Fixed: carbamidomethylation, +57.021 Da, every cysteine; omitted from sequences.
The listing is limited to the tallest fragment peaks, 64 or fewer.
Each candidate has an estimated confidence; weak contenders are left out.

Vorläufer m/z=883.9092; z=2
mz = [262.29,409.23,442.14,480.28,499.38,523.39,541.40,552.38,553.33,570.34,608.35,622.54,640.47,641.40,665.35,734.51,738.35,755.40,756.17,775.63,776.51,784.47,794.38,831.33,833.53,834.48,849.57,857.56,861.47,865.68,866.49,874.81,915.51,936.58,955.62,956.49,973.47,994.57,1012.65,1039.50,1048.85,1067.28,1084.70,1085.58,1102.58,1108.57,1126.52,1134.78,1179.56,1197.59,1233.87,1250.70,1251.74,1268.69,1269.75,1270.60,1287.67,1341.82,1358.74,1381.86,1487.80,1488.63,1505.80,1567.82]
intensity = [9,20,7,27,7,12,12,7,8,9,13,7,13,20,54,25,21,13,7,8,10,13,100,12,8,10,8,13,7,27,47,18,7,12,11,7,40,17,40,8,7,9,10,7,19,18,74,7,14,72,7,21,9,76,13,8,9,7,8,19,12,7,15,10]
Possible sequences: {"AQGEIAANW[+31.9898]EGQAFSR": "highly likely"}
Molecular formula: C75H111N23O27
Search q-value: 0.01
Precursor neutral mass: 1765.804 Da
Marked peaks:
* 794.38 = y7
* 1268.69 = y11
* 1126.52 = y9
* 1197.59 = y10
* 665.35 = y6
* 1012.65 = y8
* 973.47 = b9
* 480.28 = y4
* 738.35 = b8-NH3
* 641.40 = b7
* 409.23 = y3
* 1102.58 = b10
* 874.81 = parent-H2O++
* 1108.57 = y9-H2O
* 994.57 = y8-H2O
* 1505.80 = b14
* 1179.56 = y10-H2O
* 755.40 = b8
* 608.35 = y5
* 784.47 = y14++
* 1269.75 = y11 isotope
* 1567.82 = y14
* 1287.67 = b12
* 262.29 = y2
* 570.34 = b6
* 775.63 = y14-H2O++
* 1358.74 = b13
* 553.33 = b6-NH3
* 552.38 = b6-H2O
* 499.38 = b5

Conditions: The sample material stems from Staphylococcus aureus subsp. aureus str. Newman. Recorded for this sample: strain: Newman; material: cells; medium: chemically defined medium without methionine; treatment: methionine addition after methionine deprivation; dose: 10 mM methionine; time: 60 min after methionine addition; method: Orbitrap Elite, label-free. Protease used: trypsin. Frag. method: CID. Expect fragment mass errors of up to 0.5 m/z.